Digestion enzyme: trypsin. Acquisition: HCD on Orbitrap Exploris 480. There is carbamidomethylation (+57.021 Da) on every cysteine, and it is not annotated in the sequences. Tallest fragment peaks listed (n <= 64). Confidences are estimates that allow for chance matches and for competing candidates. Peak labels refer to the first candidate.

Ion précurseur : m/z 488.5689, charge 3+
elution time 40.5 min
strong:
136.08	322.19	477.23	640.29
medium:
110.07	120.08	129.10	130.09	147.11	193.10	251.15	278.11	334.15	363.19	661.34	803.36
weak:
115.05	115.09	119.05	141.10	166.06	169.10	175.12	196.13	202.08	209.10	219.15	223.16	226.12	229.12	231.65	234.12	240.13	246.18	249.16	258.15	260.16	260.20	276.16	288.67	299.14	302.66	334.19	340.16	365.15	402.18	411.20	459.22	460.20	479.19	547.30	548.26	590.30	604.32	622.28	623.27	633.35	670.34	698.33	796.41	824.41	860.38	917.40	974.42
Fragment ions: y1 +K (147.11), y2 +E (276.16), y3 +S (363.19), y4 +N (477.23), y5 +Y (640.29), y6 +Y (803.36), y6++ (402.18), y7 +G (860.38), y8 +G (917.40), y9 +G (974.42), b2 +IH (251.15), b3 +A (322.19), b6 +PAG (547.30), b7 +G (604.32), b7++ (302.66), b8 +G (661.34), b9 +Y (824.41), y1-H2O (129.10), y1-NH3 (130.09), y2-H2O (258.15), y4-H2O (459.22), y4-NH3 (460.20), y5-H2O (622.28), y5-NH3 (623.27), a2 (223.16), a8 (633.35), a9 (796.41), int GG (115.05), int AP-CO (141.10), int AP (169.10), int NS (202.08), int HA (209.10), int PAG (226.12), int APA (240.13), int YN (278.11), int PAGGG (340.16), int YNS (365.15), imm. H (110.07), imm. Y (136.08)
Proposed peptides:
#1 IHAPAGGGYYNSEK, 99%
Theoretical neutral mass: 1462.6841 Da
Mass error: +0.5 ppm
Intensity explained: 81%
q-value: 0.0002
Stretches of unproven order: I1-H2, P4-A5